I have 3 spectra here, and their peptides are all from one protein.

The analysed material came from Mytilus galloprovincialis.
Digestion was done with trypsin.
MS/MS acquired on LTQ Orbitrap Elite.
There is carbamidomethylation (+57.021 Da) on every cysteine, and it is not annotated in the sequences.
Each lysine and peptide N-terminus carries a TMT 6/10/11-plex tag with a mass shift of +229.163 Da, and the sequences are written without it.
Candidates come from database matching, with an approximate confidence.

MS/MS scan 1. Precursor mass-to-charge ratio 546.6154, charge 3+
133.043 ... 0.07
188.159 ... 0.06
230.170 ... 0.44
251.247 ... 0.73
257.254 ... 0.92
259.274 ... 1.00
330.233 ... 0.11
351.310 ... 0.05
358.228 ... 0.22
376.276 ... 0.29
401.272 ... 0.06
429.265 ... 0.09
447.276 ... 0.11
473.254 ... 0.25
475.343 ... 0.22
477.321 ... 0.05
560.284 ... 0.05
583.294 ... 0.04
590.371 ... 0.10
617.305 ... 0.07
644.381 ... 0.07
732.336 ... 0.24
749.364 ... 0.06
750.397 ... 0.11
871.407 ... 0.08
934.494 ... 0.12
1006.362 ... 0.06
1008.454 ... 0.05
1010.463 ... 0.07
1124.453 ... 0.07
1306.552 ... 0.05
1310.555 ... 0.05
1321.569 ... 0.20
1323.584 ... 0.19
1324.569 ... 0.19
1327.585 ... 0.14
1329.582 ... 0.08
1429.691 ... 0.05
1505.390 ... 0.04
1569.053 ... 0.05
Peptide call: QDSGDRCDVK [very high, 99%]
Interpreted peaks: y1 = 376.276, y2 = 475.343, y3 = 590.371, y4 = 750.397, y8^2 = 583.294, b1 = 358.228, b2 = 473.254, b3 = 560.284, b4 = 617.305, b5 = 732.336, b6-NH3 = 871.407, a1 = 330.233, C(cam) immonium = 133.043, whole tag = 230.170

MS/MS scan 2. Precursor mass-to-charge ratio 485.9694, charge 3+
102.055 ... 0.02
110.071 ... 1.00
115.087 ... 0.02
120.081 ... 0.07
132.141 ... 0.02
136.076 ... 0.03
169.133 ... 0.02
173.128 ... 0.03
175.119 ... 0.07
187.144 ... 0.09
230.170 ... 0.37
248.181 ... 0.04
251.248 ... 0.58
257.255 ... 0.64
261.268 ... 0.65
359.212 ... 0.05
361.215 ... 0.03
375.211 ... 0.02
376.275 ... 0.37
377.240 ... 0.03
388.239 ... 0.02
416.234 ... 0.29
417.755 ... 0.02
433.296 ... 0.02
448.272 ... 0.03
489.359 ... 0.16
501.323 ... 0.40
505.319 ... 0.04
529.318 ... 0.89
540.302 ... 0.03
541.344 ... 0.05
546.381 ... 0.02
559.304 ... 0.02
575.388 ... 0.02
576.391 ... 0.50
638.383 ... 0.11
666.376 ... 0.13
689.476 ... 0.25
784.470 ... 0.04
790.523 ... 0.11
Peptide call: EGLHTLSIK [very high, 99%]
Interpreted peaks: y1 = 376.275, y2 = 489.359, y3 = 576.391, y4 = 689.476, y5 = 790.523, b1 = 359.212, b2 = 416.234, b3 = 529.318, b4 = 666.376, b5-H2O^2 = 375.211, a2 = 388.239, a3 = 501.323, a4 = 638.383, E immonium = 102.055, H immonium = 110.071, whole tag = 230.170

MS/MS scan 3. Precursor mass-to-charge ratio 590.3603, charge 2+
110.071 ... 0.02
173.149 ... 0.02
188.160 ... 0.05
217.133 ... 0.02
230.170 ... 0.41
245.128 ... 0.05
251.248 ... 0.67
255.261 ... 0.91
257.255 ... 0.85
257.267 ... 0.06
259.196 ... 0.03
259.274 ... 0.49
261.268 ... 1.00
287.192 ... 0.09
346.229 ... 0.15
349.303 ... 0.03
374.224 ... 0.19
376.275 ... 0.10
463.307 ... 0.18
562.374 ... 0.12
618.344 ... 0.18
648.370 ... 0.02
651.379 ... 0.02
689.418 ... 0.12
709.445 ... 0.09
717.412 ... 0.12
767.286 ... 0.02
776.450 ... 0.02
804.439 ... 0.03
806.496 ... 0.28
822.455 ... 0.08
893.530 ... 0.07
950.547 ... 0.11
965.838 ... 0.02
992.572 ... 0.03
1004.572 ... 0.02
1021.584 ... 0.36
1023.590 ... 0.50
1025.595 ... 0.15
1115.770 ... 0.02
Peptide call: GSPFVSK [very high, 99%]
Interpreted peaks: y1 = 376.275, y2 = 463.307, y3 = 562.374, y4 = 709.445, y5 = 806.496, y6 = 893.530, b1 = 287.192, b2 = 374.224, b4 = 618.344, b5 = 717.412, b6 = 804.439, a1 = 259.196, a2 = 346.229, a5 = 689.418, a6 = 776.450, whole tag = 230.170

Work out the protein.
Filamin (MGAL_10B076693, A0A8B6H907).

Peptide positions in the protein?
QDSGDRCDVK (127-136), GSPFVSK (158-164), EGLHTLSIK (421-429).

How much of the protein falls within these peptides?
26 of 855 residues; coverage 3%.